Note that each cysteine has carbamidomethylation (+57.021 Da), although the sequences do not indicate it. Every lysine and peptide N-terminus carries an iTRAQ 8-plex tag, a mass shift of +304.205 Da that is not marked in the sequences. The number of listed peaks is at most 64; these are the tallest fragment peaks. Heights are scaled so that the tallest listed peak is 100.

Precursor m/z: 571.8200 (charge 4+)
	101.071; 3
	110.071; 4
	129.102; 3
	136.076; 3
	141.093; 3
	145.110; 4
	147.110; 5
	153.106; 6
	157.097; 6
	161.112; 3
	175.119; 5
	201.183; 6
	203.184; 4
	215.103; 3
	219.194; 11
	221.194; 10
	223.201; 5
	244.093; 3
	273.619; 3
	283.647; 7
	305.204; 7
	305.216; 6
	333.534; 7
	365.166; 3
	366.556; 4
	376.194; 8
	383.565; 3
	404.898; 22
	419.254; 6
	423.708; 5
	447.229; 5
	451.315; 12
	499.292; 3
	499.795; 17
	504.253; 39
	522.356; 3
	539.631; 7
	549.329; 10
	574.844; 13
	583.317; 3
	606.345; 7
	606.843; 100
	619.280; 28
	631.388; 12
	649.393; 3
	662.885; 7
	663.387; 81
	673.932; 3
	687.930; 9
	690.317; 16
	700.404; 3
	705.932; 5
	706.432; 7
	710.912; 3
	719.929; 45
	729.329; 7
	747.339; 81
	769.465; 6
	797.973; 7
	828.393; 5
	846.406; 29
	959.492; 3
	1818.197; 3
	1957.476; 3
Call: NM(+15.99)KVDLIVGADGANSR
Chance of being right: 0.99
Modified residues: oxidation on M2
Monoisotopic mass: 2283.2466 Da
Precursor error: +1.9 ppm
Explained intensity: 70%
Cleavages seen: 13 of 15
Neutral mass: 2283.251 Da
Residues the ladder does not order: M2-K3, N14-S15
Matched peaks: 129.10 = internal VG-CO; 157.10 = internal VG; 175.12 = y1; 215.10 = internal VD; 244.09 = internal GAD; 305.22 = whole tag; 365.17 = y8-H2O 2+; 376.19 = y3; 419.25 = b1; 423.71 = y9 2+; 447.23 = y4; 499.80 = b3 2+; 504.25 = y5; 549.33 = b4 2+; 606.84 = b5 2+; 619.28 = y6; 663.39 = b6 2+; 690.32 = y7; 719.93 = b7 2+; 729.33 = y8-H2O; 747.34 = y8; 769.47 = b8 2+; 797.97 = b9 2+; 828.39 = y9-H2O; 846.41 = y9; 959.49 = y10

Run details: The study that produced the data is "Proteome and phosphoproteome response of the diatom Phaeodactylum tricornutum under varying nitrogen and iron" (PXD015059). Organism of origin: Phaeodactylum tricornutum. These spectra were measured on LTQ Orbitrap Velos.